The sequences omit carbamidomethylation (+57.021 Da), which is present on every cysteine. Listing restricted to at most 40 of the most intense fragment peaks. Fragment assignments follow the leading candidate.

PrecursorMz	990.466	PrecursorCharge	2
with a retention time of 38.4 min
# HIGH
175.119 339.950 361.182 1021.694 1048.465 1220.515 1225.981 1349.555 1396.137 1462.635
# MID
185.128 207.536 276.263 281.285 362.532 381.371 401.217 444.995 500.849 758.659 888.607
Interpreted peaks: y(1) +R (175.119); y(3) +AD (361.182); y(9) (1048.465); y(11) +GD (1220.515); y(12) +E (1349.555); y(13) +I (1462.635); b(2) +IA (185.128); b(4)-H2O (401.217)
Rank 1: IAFSVIEGDQQTTNDADR, probable, 90%
Chemical formula: C82H130N24O33
Explained intensity: 54%
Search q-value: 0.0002
Source protein: Hydrogenase accessory protein HypB (Fjoh_3904, A5FD02)
Protein positions: 126-143
Protein's organism: Flavobacterium johnsoniae
Residues whose order the peaks leave open: I1-A2, F3-V5, G8-D9, Q10-D15, A16-D17

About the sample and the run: The sample under study is from Flavobacterium johnsoniae UW101. Digestion was done with trypsin. The mass spectrometer used for acquisition was Orbitrap Fusion Lumos.